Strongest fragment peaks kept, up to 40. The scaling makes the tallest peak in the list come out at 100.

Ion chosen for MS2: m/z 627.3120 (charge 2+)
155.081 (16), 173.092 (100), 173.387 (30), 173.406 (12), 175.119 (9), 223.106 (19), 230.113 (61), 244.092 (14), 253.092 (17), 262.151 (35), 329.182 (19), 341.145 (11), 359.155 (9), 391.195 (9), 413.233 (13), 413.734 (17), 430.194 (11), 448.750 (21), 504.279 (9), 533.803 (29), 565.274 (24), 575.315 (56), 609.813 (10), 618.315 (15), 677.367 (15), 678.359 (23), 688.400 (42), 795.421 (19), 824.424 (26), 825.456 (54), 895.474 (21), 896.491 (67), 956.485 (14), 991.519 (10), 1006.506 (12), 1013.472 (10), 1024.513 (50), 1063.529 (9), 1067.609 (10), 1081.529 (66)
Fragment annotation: y2-H2O at 155.08 | y2 at 173.09 | y3 at 230.11 | y4-H2O at 341.15 | y4 at 359.16 | y5 at 430.19 | precursor-H2O^2+ at 618.32 | b7 at 677.37 | b8 at 824.42 | b9 at 895.47 | b10-H2O at 1006.51 | b10 at 1024.51 | b11-H2O at 1063.53 | b11 at 1081.53
Interpretation: VKGGTAYFAEGPG
Match confidence: 90%
Mods: none
Calculated monoisotopic mass: 1252.6088 Da
Error: +0.5 ppm
Intensity explained: 42%
Bonds covered: 5 of 12
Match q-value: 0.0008
Protein: Periplasmic oligopeptide-binding protein (oppA, A0A0D8FXN5)
Position in protein: 54-66
Measured neutral mass: 1252.609 Da
Cleavage: one end was not made by the enzyme
Order not fixed by the main ion series: V1-Y7, P12-G13

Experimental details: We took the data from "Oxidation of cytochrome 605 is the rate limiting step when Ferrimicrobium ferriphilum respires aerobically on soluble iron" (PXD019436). Sample organism: Ferrimicrobium acidiphilum DSM 19497. Experimental condition: run type: fraction series; strain: DSM 19497; material: cells; fraction: basic reverse phase fraction 06. Digestion: trypsin. Peptides were fragmented with HCD and the spectra were recorded on Orbitrap Fusion.